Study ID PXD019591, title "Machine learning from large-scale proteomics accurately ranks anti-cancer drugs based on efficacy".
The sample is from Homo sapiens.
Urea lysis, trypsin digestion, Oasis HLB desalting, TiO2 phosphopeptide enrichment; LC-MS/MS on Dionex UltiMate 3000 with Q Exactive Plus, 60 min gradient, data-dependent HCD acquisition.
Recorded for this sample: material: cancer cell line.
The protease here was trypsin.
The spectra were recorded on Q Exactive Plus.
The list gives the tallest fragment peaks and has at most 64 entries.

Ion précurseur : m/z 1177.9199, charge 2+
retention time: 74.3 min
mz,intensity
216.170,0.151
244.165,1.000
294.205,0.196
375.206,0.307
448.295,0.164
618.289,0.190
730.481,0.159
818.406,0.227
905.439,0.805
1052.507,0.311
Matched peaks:
mz,ion
244.165,y2 +PK
375.206,y3 +M
618.289,y5 +QD
818.406,y7 +SL
905.439,y8 +S
1052.507,y9 +F
Proposed peptides:
1. S(ph)VAS(ph)NQS(ph)EMEFSSLQDMPK (moderate, 75%)